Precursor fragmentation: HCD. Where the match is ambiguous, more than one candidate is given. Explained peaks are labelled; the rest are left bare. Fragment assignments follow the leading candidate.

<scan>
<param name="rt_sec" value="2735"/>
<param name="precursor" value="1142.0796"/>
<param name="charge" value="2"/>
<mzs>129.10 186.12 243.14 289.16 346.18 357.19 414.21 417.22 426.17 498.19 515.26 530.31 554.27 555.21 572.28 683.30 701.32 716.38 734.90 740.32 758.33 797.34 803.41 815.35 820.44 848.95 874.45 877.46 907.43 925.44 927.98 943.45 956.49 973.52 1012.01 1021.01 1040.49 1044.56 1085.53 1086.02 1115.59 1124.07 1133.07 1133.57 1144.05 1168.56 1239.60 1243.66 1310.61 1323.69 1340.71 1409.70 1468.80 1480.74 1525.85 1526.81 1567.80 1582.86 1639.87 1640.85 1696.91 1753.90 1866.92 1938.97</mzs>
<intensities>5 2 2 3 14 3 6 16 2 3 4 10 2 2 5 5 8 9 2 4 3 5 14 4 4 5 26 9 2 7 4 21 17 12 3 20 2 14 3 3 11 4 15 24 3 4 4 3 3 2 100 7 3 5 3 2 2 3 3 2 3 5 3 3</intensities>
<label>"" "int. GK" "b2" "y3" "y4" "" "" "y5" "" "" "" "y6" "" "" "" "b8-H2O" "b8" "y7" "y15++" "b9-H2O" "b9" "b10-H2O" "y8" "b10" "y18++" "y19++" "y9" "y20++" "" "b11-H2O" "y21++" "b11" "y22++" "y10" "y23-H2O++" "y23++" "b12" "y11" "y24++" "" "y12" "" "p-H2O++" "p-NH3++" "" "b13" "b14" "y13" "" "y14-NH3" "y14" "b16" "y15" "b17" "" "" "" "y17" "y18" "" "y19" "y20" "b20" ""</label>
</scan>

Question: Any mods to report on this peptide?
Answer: No, nothing to report.

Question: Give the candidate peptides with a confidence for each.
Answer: LEEGTGGGGGKPQAAVASWLAGGGR
Match confidence: 99%

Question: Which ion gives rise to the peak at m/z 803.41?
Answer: The peak at m/z 803.41 is y8: the last 8 residues (SWLAGGGR), charge 1+.